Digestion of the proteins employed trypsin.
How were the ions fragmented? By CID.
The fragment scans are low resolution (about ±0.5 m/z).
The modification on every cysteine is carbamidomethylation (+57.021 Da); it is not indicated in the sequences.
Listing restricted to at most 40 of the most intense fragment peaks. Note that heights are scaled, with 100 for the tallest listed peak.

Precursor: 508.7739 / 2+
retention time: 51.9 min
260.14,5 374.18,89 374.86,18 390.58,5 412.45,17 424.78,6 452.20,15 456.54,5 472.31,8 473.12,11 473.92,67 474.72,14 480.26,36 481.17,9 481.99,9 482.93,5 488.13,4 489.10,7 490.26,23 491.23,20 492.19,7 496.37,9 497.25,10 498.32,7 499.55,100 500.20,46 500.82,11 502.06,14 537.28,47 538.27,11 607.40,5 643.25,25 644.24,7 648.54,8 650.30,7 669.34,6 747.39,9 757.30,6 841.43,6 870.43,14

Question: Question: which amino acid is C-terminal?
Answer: Lysine [K].

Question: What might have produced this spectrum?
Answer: (-17.03)-QGTPLYNIK
Probability: 0.99

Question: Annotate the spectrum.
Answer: 260.14: y2 | 374.18: y3 | 424.78: y7 2+ | 452.20: a5 | 480.26: b5 | 481.17: b5 13C | 499.55: precursor-H2O 2+ | 537.28: y4 | 538.27: y4 13C | 643.25: b6 | 644.24: b6 13C | 650.30: y5 | 747.39: y6 | 757.30: b7 | 870.43: b8

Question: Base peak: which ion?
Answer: m/z 499.55 is identified as precursor-H2O 2+, representing the whole peptide after loss of water.